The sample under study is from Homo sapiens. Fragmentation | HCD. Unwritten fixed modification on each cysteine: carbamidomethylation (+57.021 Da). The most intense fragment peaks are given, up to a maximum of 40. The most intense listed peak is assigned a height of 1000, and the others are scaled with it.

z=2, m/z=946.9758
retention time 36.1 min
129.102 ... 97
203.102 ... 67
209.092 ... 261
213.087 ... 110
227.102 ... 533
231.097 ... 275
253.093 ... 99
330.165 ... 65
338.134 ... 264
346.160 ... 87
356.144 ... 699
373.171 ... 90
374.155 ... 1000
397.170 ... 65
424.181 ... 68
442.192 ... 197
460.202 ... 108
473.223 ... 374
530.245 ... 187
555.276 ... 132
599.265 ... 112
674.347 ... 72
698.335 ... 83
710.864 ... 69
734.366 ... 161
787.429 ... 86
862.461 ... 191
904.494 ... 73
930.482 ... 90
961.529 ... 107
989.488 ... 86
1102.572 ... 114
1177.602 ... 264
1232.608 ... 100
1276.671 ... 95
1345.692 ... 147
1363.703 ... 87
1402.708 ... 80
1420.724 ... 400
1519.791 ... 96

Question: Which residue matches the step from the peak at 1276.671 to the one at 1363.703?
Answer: The interval measures 87.032 and matches serine (S), residue mass 87.032.

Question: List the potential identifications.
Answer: [Acetyl]-TTEVGSVSEVKKDSSQLG (0.99)

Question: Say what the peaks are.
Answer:
y7	734.366
y8 +K	862.461
y9 +V	961.529
y11 +SE	1177.602
y12 +V	1276.671
y13 +S	1363.703
y14 +G	1420.724
y14 2+	710.864
y15 +V	1519.791
b3 +[Acetyl]-TTE	374.155
b4 +V	473.223
b5 +G	530.245
b13	1402.708
y13-H2O	1345.692
b2-H2O	227.102
b3-H2O	356.144
b6-H2O	599.265
b7-H2O	698.335
a3	346.160
int. TE-CO	203.102
int. TE-H2O	213.087
int. TE	231.097
int. TEV	330.165
int. EVGS	373.171

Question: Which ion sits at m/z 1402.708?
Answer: m/z 1402.708: b13, the first 13 residues (TTEVGSVSEVKKD), charge 1+.

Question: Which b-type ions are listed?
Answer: b3, b4, b5 and b13.

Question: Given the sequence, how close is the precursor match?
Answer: The calculated value is m/z 946.9760, and the resulting error is -0.2 ppm.